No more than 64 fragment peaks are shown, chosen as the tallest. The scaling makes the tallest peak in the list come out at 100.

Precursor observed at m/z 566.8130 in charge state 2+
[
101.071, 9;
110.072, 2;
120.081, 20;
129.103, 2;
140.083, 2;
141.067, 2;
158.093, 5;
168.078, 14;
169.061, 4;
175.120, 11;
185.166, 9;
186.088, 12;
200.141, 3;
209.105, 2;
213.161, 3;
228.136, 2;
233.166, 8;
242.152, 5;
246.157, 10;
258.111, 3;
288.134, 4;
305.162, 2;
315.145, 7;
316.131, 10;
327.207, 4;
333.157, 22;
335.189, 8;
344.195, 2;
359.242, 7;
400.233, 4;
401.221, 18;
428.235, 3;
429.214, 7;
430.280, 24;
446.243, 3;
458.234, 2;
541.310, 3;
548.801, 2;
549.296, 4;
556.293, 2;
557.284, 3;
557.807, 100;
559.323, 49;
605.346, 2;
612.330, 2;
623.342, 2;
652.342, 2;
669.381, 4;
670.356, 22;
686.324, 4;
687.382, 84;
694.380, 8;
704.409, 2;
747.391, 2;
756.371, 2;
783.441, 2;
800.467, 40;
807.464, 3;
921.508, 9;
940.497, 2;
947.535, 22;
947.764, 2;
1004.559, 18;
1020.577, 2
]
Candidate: QGFIQEALAR
ID confidence: 0.99
Other contenders: none in contention
PTMs: none
Precursor error: +6.9 ppm
Matched intensity: 82%
Backbone bonds with an ion: 9 of 9
Source protein: UDP-N-acetylmuramoylalanine--D-glutamate ligase (murD, A0A8S0X6Y9)
Position in protein: 95-104
Species: Acididesulfobacillus acetoxydans
Measured neutral mass: 1131.611 Da
Fragment matches: [(101.071, "a1"), (120.081, "F immonium"), (158.093, "a2"), (168.078, "b2-H2O"), (169.061, "b2-NH3"), (175.120, "y1"), (186.088, "b2"), (242.152, "int IQ"), (246.157, "y2"), (258.111, "int QE"), (305.162, "a3"), (315.145, "b3-H2O"), (316.131, "b3-NH3"), (333.157, "b3"), (335.189, "y6-H2O++"), (344.195, "y6++"), (359.242, "y3"), (428.235, "b4-H2O"), (429.214, "b4-NH3"), (430.280, "y4"), (446.243, "b4"), (541.310, "y5-H2O"), (556.293, "b5-H2O"), (557.807, "prec-H2O++"), (559.323, "y5"), (670.356, "y6-NH3"), (686.324, "b6-NH3"), (687.382, "y6"), (756.371, "b7-H2O"), (783.441, "y7-NH3"), (800.467, "y7"), (940.497, "b9-H2O"), (947.535, "y8"), (1004.559, "y9")]
Further peaks fit a co-eluting peptide: LVNIAIEAYK, charge 2, m/z 567.33; its peaks: b2 213.161, b3 327.207, y5 623.342, y6 694.380, y7 807.464, y8 921.508, y9 1020.577

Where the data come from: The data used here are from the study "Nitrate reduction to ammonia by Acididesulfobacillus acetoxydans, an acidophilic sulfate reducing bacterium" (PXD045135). The sample material stems from Acididesulfobacillus acetoxydans. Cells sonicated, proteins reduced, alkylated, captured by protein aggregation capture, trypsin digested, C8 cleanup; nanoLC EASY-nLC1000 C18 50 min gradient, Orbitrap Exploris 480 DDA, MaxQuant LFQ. Sample conditions: strain: DSM 29876; material: cells; medium: anoxic basal medium with glycerol and yeast extract; time: mid-exponential phase; treatment: nitrate as electron acceptor (20 mM nitrate). The sample was digested using trypsin. Setup: Orbitrap Exploris 480, HCD.